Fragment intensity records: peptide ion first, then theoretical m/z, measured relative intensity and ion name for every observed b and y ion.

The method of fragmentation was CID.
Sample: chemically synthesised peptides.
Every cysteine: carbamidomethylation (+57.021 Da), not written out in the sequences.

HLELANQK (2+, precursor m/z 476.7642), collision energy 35
147.11 2 y1
230.63 4 y4(2+)
247.14 1 b4(2+)
251.15 47 b2
275.17 2 y2
282.66 3 b5(2+)
351.69 2 y6(2+)
380.19 7 b3
389.21 8 y3
403.71 3 b7(2+)
408.23 2 y7(2+)
460.25 19 y4
493.28 9 b4
564.31 14 b5
573.34 19 y5
678.36 8 b6
702.38 100 y6
806.42 12 b7
815.46 33 y7

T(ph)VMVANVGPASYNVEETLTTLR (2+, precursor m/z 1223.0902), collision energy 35
389.25 4 y3
412.13 3 b3
490.30 10 y4
511.20 2 b4
582.24 5 b5
603.38 7 y5
669.85 2 y11(2+)
696.28 1 b6
704.43 11 y6
795.35 3 b7
797.41 4 y14(2+)
825.92 3 y15(2+)
833.47 8 y7
852.37 1 b8
875.45 3 y16(2+)
932.48 7 y17(2+)
962.52 19 y8
967.99 8 y18(2+)
1017.53 12 y19(2+)
1020.46 1 b10
1061.58 9 y9
1083.05 12 y20(2+)
1107.49 2 b11
1132.58 2 y21(2+)
1175.63 23 y10
1270.55 1 b12
1338.69 18 y11
1425.72 17 y12
1483.67 2 b14
1496.76 2 y13
1593.81 39 y14
1650.83 100 y15
1749.90 13 y16
1842.80 2 b17
1863.94 12 y17
1934.98 7 y18

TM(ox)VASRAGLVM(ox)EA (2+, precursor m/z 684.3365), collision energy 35
249.09 11 b2
348.16 13 b3
366.13 38 y3
367.19 5 b7(2+)
419.20 7 b4
431.73 1 y8(2+)
452.24 2 b9(2+)
465.20 23 y4
501.77 4 b10(2+)
506.23 3 b5
510.76 2 y10(2+)
560.29 3 y11(2+)
575.29 38 b11(2+)
578.29 11 y5
633.81 2 y12(2+)
635.31 20 y6
639.81 76 b12(2+)
662.33 33 b6
706.34 13 y7
733.37 19 b7
790.39 12 b8
862.45 7 y8
903.47 54 b9
949.48 24 y9
1002.54 100 b10
1020.51 24 y10
1119.58 28 y11
1149.58 15 b11

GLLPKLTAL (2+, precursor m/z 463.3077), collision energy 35
171.11 8 b2
203.14 3 y2
284.20 38 b3
321.71 4 y6(2+)
378.25 38 y7(2+)
397.76 9 b8(2+)
417.27 1 y4
434.80 3 y8(2+)
622.43 2 b6
642.42 100 y6
723.48 5 b7
755.50 13 y7
794.51 14 b8

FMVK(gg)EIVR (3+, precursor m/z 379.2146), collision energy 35
175.12 10 y1
194.14 7 y3(2+)
258.66 1 y4(2+)
274.19 62 y2
279.12 49 b2
310.66 47 b4(2+)
387.27 40 y3
429.26 100 y6(2+)
431.73 23 b6(2+)
481.26 2 b7(2+)
494.78 18 y7(2+)
516.31 33 y4
620.32 4 b4
749.37 7 b5

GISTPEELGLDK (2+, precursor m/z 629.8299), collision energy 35
258.14 3 b3
262.14 4 y2
359.19 4 b4
375.22 2 y3
432.25 8 y4
450.74 37 y8(2+)
456.25 2 b5
501.26 13 y9(2+)
545.33 41 y5
585.29 8 b6
601.32 13 y11(2+)
674.37 2 y6
714.33 2 b7
803.41 2 y7
827.41 6 b8
884.44 2 b9
900.47 100 y8
997.52 4 b10
1001.51 15 y9
1088.55 39 y10
1112.55 3 b11